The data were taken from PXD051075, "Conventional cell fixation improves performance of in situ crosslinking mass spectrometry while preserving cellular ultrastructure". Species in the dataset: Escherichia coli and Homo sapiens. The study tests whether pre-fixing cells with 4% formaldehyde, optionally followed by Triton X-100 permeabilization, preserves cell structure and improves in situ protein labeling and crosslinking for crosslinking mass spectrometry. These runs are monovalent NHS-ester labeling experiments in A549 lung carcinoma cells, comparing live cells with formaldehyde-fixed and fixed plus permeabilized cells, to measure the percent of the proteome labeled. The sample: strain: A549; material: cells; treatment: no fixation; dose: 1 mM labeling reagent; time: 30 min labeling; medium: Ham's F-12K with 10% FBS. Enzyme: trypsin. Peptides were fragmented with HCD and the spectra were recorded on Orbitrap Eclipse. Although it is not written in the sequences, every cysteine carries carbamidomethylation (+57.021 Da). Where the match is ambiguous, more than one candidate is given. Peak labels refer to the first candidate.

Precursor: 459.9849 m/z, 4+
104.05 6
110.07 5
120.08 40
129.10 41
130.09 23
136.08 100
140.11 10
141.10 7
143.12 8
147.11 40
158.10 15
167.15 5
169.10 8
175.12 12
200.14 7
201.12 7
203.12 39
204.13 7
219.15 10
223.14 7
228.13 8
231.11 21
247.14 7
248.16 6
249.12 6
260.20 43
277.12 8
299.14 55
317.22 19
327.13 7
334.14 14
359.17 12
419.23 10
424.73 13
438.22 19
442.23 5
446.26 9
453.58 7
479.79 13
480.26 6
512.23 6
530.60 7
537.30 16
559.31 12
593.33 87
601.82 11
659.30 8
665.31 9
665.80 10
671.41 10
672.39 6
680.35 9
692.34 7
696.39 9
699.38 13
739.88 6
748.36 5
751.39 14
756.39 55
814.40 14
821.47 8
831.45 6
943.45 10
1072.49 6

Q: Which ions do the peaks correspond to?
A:
y1	147.11
y2	260.20
y8^2	479.79
y9^2	537.30
y10^2	601.82
y12^2	739.88
b2	231.11
b3	359.17
y1-18	129.10
y1-17	130.09
a2	203.12
Imm-M	104.05
Imm-F	120.08

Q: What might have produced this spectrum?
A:
1. MVQFEEN[+0.9840]GRKEIDIK - 0.98

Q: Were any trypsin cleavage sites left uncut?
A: The sequence shows 2: after R9 and K10.

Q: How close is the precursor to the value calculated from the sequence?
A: We calculate m/z 459.9845, so the error is +0.9 ppm.

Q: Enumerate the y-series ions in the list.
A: y1, y2, y8, y9, y10 and y12.

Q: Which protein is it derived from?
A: T-complex protein 1 subunit gamma (CCT3, P49368, Homo sapiens), residues 182 to 196.